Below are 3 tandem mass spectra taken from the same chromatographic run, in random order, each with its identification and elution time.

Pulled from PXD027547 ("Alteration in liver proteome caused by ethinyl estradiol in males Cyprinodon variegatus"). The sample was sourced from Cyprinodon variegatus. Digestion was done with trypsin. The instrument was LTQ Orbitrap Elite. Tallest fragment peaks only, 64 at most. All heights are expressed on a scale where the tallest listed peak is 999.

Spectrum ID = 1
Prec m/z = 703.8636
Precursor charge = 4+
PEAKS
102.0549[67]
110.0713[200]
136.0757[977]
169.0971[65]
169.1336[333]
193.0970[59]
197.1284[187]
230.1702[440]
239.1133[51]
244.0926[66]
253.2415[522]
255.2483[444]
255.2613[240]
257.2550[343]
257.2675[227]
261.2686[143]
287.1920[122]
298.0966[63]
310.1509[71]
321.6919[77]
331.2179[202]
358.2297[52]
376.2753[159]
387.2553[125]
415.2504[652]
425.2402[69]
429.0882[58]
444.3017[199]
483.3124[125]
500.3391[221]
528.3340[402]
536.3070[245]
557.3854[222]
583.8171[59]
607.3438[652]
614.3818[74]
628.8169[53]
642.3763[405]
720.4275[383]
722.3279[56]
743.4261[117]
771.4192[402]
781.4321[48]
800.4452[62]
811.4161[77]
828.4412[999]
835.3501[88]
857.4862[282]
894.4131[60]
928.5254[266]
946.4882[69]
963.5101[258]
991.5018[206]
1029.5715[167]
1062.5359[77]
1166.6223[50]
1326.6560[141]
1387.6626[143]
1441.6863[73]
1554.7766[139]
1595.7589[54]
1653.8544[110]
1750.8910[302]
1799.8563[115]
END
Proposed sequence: [TMT6plex]-GQINEGYAPVLDC[Carbamidomethyl]HTAHIAC[Carbamidomethyl]K[TMT6plex] (firm)
Peaks accounted for: immonium E 102.0549, immonium H 110.0713, immonium Y 136.0757, int. AP 169.0971, int. PV-CO 169.1336, int. PV 197.1284, intact tag 230.1702, int. HT 239.1133, int. NE 244.0926, b1 287.1920, int. C[Carbamidomethyl]H 298.0966, int. HTA 310.1509, y1 376.2753, a2 387.2553, b2 415.2504, int. PVLD 425.2402, a3 500.3391, b3 528.3340, y2 536.3070, y8²⁺ 583.8171, y3 607.3438, a4 614.3818, b4 642.3763, y4 720.4275, int. PVLDC[Carbamidomethyl]H 722.3279, a5 743.4261, b5 771.4192, a6 800.4452, b6-NH3 811.4161, b6 828.4412, y5 857.4862, y6 928.5254, a7 963.5101, b7 991.5018, y7 1029.5715, b8 1062.5359, y8 1166.6223, y9 1326.6560, y10 1441.6863, y11 1554.7766, y13 1750.8910
Recorded at 94.8 min

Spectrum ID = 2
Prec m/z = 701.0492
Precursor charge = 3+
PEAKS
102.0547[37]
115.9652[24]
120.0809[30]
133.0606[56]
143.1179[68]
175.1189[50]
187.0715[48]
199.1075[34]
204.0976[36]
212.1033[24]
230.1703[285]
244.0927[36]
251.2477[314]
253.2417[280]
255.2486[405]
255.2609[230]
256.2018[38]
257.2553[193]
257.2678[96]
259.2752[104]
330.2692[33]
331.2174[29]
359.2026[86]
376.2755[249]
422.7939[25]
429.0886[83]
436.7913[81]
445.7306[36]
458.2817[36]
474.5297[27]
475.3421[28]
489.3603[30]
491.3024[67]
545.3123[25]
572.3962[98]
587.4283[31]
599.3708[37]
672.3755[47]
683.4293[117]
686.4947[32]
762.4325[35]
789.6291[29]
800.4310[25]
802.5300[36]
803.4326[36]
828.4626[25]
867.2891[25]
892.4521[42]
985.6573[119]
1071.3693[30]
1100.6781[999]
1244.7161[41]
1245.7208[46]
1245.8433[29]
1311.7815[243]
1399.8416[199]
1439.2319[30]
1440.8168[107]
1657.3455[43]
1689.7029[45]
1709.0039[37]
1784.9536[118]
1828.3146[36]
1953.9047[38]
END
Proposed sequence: [TMT6plex]-K[TMT6plex]VWLDPNETNEIAN (firm)
Peaks accounted for: immonium E 102.0547, y1 133.0606, y2-NH3 187.0715, y2 204.0976, intact tag 230.1703, b3²⁺ 436.7913, b1 587.4283, b6²⁺ 599.3708, b2 686.4947, b9-H2O²⁺ 762.4325, b10²⁺ 828.4626, b4 985.6573, b5 1100.6781, b7 1311.7815, b8 1440.8168, b11 1784.9536
Recorded at 124.2 min

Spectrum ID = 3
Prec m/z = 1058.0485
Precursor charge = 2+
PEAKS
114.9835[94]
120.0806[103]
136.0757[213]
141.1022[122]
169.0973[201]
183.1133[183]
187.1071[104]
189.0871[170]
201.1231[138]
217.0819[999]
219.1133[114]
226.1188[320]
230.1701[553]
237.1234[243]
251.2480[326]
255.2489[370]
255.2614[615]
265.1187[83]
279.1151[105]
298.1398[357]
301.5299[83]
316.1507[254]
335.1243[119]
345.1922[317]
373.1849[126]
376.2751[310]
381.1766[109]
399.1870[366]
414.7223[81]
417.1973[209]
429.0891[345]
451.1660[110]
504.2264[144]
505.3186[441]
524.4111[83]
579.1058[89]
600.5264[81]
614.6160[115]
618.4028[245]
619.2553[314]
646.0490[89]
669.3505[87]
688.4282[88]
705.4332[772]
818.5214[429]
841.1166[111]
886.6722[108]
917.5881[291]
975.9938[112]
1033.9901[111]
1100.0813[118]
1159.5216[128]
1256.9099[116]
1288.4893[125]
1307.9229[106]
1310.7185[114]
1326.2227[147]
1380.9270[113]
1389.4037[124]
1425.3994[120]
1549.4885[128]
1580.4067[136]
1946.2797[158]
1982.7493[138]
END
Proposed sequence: TDVTYPAGFMDVISIEK[TMT6plex] (firm)
Peaks accounted for: immonium F 120.0806, immonium Y 136.0757, a2 189.0871, b2 217.0819, int. PAG 226.1188, intact tag 230.1701, b3-H2O 298.1398, b3 316.1507, int. PAGF 373.1849, y1 376.2751, b4-H2O 399.1870, b4 417.1973, int. GFMD 451.1660, int. PAGFM 504.2264, y2 505.3186, y3 618.4028, int. PAGFMD 619.2553, y4 705.4332, y5 818.5214, y6 917.5881, y9 1310.7185
Recorded at 169.4 min